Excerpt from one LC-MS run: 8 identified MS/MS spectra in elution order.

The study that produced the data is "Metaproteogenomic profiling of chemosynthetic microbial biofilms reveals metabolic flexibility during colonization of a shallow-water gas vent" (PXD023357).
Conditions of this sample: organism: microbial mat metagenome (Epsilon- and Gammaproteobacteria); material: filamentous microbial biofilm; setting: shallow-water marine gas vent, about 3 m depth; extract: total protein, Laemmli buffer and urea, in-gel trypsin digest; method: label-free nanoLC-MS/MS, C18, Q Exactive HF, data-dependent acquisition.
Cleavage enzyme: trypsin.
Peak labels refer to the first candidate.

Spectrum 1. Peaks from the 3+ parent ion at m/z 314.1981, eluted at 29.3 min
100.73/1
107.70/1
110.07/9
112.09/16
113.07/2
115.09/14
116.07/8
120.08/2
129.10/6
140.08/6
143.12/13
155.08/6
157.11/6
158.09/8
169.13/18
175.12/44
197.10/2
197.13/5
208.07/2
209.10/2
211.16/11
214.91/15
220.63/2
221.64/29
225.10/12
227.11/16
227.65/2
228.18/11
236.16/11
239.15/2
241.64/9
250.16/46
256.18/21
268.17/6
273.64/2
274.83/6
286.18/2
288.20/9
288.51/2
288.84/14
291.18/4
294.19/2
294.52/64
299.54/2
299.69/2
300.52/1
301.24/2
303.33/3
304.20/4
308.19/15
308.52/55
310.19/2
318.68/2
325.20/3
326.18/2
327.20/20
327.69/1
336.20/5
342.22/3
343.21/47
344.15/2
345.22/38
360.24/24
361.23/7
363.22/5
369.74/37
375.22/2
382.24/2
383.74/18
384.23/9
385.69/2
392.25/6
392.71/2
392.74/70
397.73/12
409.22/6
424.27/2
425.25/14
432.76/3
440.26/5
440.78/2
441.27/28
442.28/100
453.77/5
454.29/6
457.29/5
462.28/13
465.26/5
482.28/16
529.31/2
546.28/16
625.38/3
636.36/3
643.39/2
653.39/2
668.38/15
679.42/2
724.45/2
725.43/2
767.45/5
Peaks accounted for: [(112.09, "Imm-R-NH3"), (155.08, "internal PG"), (157.11, "y1-H2O+"), (158.09, "y1-NH3+"), (175.12, "y1+"), (221.64, "y4++"), (228.18, "a2+"), (239.15, "b2-NH3+"), (241.64, "b4-NH3++"), (250.16, "b4++"), (256.18, "b2+"), (268.17, "internal PGL"), (288.20, "y2+"), (291.18, "y5-NH3++"), (299.69, "y5++"), (308.19, "precursor-H2O+++"), (308.52, "precursor-NH3+++"), (318.68, "b6-NH3++"), (325.20, "b3-H2O+"), (326.18, "b3-NH3+"), (327.20, "b6++"), (343.21, "b3+"), (345.22, "y3+"), (375.22, "b7-NH3++"), (383.74, "b7++"), (384.23, "y7-NH3++"), (392.74, "y7++"), (424.27, "y4-H2O+"), (425.25, "y4-NH3+"), (440.26, "internal VSRP"), (442.28, "y4+"), (482.28, "b4-NH3+"), (636.36, "b6-NH3+"), (653.39, "b6+"), (668.38, "y6-NH3+"), (767.45, "y7-NH3+")]
Proposed peptide: RVSRPGLR
Match confidence: 99%
Modified residues: none
Molecular formula: C39H73N17O10
Cleavages seen: 7 of 7
Residues whose order the peaks leave open: none

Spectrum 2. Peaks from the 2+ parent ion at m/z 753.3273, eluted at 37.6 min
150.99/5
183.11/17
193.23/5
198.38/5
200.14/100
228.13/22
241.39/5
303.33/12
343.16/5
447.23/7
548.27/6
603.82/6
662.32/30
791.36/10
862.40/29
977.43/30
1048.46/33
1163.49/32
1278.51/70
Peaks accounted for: [(200.14, "a2+"), (228.13, "b2+"), (343.16, "b3+"), (447.23, "y4+"), (548.27, "y5+"), (662.32, "y6+"), (791.36, "y7+"), (862.40, "y8+"), (977.43, "y9+"), (1048.46, "y10+"), (1163.49, "y11+"), (1278.51, "y12+")]
Proposed peptide: NIDDADAENTGNTR
Match confidence: 99%
Modified residues: none
Molecular formula: C57H92N20O28
Cleavages seen: 9 of 13
Residues whose order the peaks leave open: N1-I2, G11-R14

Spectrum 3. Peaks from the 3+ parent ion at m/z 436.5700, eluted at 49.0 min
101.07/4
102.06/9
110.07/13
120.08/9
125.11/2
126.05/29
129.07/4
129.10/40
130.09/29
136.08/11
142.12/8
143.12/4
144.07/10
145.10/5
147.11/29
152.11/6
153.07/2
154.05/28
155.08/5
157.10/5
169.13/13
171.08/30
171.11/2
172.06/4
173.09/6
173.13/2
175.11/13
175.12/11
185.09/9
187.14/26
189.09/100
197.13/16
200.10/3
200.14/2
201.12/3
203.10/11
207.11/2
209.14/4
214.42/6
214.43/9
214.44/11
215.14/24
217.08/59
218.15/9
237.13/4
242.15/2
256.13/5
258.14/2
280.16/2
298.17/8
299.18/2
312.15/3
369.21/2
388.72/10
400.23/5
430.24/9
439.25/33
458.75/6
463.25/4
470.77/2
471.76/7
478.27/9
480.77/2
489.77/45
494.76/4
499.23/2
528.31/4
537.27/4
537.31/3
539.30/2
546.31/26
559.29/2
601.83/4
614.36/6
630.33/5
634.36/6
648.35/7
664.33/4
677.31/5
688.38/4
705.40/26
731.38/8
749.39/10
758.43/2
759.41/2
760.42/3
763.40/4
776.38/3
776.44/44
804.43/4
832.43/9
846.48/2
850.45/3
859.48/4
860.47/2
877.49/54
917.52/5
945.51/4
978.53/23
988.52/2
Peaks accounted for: [(102.06, "Imm-E"), (129.10, "y1-H2O+"), (130.09, "y1-NH3+"), (136.08, "Imm-Y"), (145.10, "internal TA-CO"), (147.11, "y1+"), (155.08, "internal TA-H2O"), (173.09, "internal TA"), (175.11, "internal TT-CO"), (185.09, "internal TT-H2O"), (187.14, "internal LT-CO"), (189.09, "a2+"), (197.13, "internal LT-H2O"), (200.14, "y2-H2O+"), (201.12, "y2-NH3+"), (203.10, "internal TT"), (215.14, "internal LT"), (217.08, "b2+"), (218.15, "y2+"), (299.18, "internal AAR"), (312.15, "b3-H2O+"), (388.72, "y7++"), (400.23, "internal TAAR"), (430.24, "y8-H2O++"), (439.25, "y8++"), (478.27, "y4+"), (480.77, "y9-H2O++"), (489.77, "y9++"), (537.27, "b10-NH3++"), (537.31, "y10-H2O++"), (546.31, "y10++"), (601.83, "y11-H2O++"), (634.36, "y5+"), (688.38, "y6-NH3+"), (705.40, "y6+"), (759.41, "y7-NH3+"), (776.44, "y7+"), (859.48, "y8-H2O+"), (860.47, "y8-NH3+"), (877.49, "y8+"), (978.53, "y9+")]
Proposed peptide: SELTTAARPYAK
Match confidence: 99%
Modified residues: none
Molecular formula: C57H94N16O19
Cleavages seen: 9 of 11
Residues whose order the peaks leave open: S1-E2, P9-Y10

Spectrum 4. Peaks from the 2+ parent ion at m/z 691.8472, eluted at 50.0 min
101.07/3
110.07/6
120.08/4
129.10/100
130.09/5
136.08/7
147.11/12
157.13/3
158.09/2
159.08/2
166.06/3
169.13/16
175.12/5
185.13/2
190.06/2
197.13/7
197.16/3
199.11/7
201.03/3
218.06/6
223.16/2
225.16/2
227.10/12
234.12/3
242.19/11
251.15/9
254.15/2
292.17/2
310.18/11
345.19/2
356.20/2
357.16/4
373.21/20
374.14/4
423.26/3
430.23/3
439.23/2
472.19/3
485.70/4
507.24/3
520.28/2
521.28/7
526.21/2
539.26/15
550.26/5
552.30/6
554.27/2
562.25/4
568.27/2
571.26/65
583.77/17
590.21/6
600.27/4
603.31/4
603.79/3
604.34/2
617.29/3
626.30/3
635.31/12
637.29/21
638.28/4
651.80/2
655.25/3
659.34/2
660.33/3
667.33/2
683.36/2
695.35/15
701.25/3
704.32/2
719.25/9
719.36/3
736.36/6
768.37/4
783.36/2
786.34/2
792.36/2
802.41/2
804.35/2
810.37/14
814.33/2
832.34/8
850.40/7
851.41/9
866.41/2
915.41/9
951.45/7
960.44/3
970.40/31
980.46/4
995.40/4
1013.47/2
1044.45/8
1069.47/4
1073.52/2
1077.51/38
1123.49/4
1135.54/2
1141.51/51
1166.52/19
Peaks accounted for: [(129.10, "y1-H2O+"), (130.09, "y1-NH3+"), (136.08, "Imm-Y"), (147.11, "y1+"), (225.16, "b2-NH3+"), (242.19, "b2+"), (292.17, "y2-H2O+"), (310.18, "y2+"), (374.14, "internal PEM(+15.99)"), (423.26, "y3+"), (539.26, "y9-CH4SO++"), (552.30, "y4+"), (562.25, "y9-H2O++"), (571.26, "y9++"), (590.21, "internal PEM(+15.99)TD"), (603.31, "y10-CH4SO++"), (626.30, "y10-H2O++"), (635.31, "y10++"), (667.33, "y5+"), (719.25, "internal PEM(+15.99)TDE"), (768.37, "y6+"), (851.41, "y7-CH4SO+"), (915.41, "y7+"), (960.44, "b8+"), (980.46, "y8-CH4SO+"), (1044.45, "y8+"), (1073.52, "b9+"), (1077.51, "y9-CH4SO+"), (1123.49, "y9-H2O+"), (1141.51, "y9+")]
Proposed peptide: IKPEM(+15.99)TDEIYK
Match confidence: 99%
Modified residues: oxidation on M5
Molecular formula: C61H99N13O21S
Cleavages seen: 10 of 10
Residues whose order the peaks leave open: none

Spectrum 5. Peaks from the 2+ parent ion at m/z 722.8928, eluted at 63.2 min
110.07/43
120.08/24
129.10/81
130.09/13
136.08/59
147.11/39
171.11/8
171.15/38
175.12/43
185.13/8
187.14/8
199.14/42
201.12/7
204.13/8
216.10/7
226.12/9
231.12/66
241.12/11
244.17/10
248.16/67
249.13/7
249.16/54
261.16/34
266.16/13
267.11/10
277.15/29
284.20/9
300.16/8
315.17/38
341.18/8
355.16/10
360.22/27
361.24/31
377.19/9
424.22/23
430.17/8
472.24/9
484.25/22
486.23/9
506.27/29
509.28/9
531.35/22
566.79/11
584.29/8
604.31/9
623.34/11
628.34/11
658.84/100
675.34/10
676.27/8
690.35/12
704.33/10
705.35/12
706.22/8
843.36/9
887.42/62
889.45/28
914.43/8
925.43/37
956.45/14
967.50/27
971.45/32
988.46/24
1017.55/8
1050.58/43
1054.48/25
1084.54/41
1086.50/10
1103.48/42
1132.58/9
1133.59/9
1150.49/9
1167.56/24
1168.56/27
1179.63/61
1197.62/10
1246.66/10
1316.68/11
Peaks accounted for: [(110.07, "Imm-H"), (129.10, "y1-H2O+"), (130.09, "y1-NH3+"), (136.08, "Imm-Y"), (147.11, "y1+"), (248.16, "y2+"), (249.13, "b2-NH3+"), (266.16, "b2+"), (284.20, "internal LGI"), (361.24, "y3+"), (377.19, "b3-H2O+"), (430.17, "internal HEY"), (486.23, "b8++"), (531.35, "y5+"), (658.84, "y11++"), (914.43, "b7+"), (971.45, "b8+"), (1050.58, "y9+"), (1084.54, "b9+"), (1179.63, "y10+"), (1197.62, "b10+"), (1316.68, "y11+")]
Proposed peptide: KHEYENLGIITK
Match confidence: 99%
Modified residues: none
Molecular formula: C65H105N17O20
Cleavages seen: 8 of 11
Residues whose order the peaks leave open: Y4-L7

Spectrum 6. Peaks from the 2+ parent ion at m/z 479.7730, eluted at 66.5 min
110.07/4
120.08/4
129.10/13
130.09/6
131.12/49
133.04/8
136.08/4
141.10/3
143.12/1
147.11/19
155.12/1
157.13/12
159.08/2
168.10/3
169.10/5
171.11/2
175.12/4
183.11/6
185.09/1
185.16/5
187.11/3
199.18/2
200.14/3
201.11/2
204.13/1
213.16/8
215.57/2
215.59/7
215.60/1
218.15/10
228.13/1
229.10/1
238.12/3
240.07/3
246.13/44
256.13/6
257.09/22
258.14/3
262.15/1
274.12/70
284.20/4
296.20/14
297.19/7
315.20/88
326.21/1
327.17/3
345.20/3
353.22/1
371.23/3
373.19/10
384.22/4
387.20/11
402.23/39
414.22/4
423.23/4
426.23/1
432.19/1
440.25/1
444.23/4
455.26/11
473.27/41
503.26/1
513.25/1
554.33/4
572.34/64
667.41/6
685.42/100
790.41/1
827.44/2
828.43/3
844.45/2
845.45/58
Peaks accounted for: [(129.10, "y1-H2O+"), (130.09, "y1-NH3+"), (133.04, "Imm-C(cam)"), (141.10, "internal PA-CO"), (143.12, "internal VA-CO"), (147.11, "y1+"), (159.08, "internal AS"), (169.10, "internal PA"), (171.11, "internal VA"), (185.09, "internal SP"), (185.16, "internal LV-CO"), (200.14, "y2-H2O+"), (213.16, "internal LV"), (218.15, "y2+"), (228.13, "y5-H2O++"), (238.12, "internal ASP-H2O"), (246.13, "a2+"), (256.13, "internal ASP"), (258.14, "internal VAS"), (274.12, "b2+"), (284.20, "internal LVA"), (297.19, "y3-H2O+"), (315.20, "y3+"), (327.17, "internal ASPA"), (371.23, "internal LVAS"), (373.19, "internal C(+57.02)LV"), (384.22, "y4-H2O+"), (387.20, "b3+"), (402.23, "y4+"), (414.22, "y8-H2O++"), (423.23, "y8++"), (444.23, "internal C(+57.02)LVA"), (455.26, "y5-H2O+"), (473.27, "y5+"), (554.33, "y6-H2O+"), (572.34, "y6+"), (667.41, "y7-H2O+"), (685.42, "y7+"), (827.44, "y8-H2O+"), (828.43, "y8-NH3+"), (845.45, "y8+")]
Proposed peptide: IC(+57.02)LVASPAK
Match confidence: 99%
Modified residues: carbamidomethylation on C2
Molecular formula: C42H75N11O12S
Cleavages seen: 8 of 8
Residues whose order the peaks leave open: none

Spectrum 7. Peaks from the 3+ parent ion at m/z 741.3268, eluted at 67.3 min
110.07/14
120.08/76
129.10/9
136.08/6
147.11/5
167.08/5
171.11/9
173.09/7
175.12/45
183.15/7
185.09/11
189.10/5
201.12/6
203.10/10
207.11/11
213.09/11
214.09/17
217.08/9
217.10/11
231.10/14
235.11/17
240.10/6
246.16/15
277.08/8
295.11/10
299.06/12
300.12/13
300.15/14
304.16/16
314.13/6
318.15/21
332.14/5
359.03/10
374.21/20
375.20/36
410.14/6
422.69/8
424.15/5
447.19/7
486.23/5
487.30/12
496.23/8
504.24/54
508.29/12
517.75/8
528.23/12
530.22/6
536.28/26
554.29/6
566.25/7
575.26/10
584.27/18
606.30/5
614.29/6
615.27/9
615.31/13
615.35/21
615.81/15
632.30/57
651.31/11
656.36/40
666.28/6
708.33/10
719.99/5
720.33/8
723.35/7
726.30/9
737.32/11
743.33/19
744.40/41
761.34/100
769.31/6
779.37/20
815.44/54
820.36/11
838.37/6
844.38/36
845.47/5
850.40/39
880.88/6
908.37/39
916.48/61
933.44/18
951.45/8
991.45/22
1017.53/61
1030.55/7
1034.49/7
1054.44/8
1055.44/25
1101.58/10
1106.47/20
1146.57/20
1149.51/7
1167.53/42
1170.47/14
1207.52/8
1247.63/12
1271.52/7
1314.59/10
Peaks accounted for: [(110.07, "Imm-H"), (120.08, "Imm-F"), (171.11, "b2+"), (173.09, "internal AT"), (175.12, "y1+"), (185.09, "internal TT-H2O"), (203.10, "internal TT"), (217.08, "internal TD"), (277.08, "internal M(+15.99)E"), (295.11, "internal FM(+15.99)"), (300.15, "b3+"), (304.16, "y2+"), (375.20, "y3+"), (410.14, "internal DFM(+15.99)"), (424.15, "internal FM(+15.99)E"), (486.23, "y4-H2O+"), (496.23, "y8-CH4SO++"), (504.24, "y4+"), (508.29, "a5+"), (517.75, "b11-H2O++"), (528.23, "y8++"), (536.28, "b5+"), (575.26, "b12-H2O++"), (584.27, "b12++"), (614.29, "y5-H2O+"), (615.27, "y5-NH3+"), (632.30, "y5+"), (651.31, "b6+"), (708.33, "b7+"), (719.99, "precursor-CH4SO+++"), (720.33, "precursor-CH4SO+++ 13C"), (743.33, "y6-H2O+"), (761.34, "y6+"), (779.37, "b8+"), (844.38, "y7-CH4SO+"), (850.40, "b9+"), (908.37, "y7+"), (933.44, "b10-H2O+"), (951.45, "b10+"), (991.45, "y8-CH4SO+"), (1034.49, "b11-H2O+"), (1055.44, "y8+"), (1106.47, "y9-CH4SO+"), (1149.51, "b12-H2O+"), (1167.53, "b12+"), (1170.47, "y9+"), (1207.52, "y10-CH4SO+"), (1271.52, "y10+"), (1314.59, "b13+")]
Proposed peptide: IGEVHDGAATTDFM(+15.99)EQEAER
Match confidence: 99%
Modified residues: oxidation on M14
Molecular formula: C91H140N26O37S
Cleavages seen: 17 of 19
Residues whose order the peaks leave open: I1-G2, V4-H5

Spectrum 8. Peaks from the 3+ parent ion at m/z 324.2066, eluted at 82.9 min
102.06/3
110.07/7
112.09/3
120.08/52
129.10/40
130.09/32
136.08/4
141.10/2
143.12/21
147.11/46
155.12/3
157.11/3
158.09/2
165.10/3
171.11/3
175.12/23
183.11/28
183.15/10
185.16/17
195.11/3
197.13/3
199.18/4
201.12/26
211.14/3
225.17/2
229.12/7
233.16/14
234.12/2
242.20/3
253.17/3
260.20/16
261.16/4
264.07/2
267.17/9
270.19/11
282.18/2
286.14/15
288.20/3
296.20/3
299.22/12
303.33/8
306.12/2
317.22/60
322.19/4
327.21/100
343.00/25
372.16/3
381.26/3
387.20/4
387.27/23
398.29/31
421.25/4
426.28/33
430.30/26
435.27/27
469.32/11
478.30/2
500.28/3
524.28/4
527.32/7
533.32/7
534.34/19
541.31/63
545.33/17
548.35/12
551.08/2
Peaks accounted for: [(112.09, "Imm-R-NH3"), (129.10, "y1-H2O+"), (130.09, "y1-NH3+"), (143.12, "internal LG-CO"), (147.11, "y1+"), (171.11, "internal LG"), (201.12, "internal DL-CO"), (229.12, "internal DL"), (242.20, "a2+"), (253.17, "b2-NH3+"), (260.20, "y2+"), (270.19, "b2+"), (286.14, "internal DLG"), (299.22, "a3+"), (317.22, "y3+"), (327.21, "b3+"), (398.29, "a4+"), (426.28, "b4+"), (430.30, "y4+"), (524.28, "b5-NH3+"), (527.32, "y5-H2O+"), (541.31, "b5+"), (545.33, "y5+")]
Proposed peptide: RLGVDLGLK
Match confidence: 99%
Modified residues: none
Molecular formula: C43H79N13O12
Cleavages seen: 7 of 8
Residues whose order the peaks leave open: R1-L2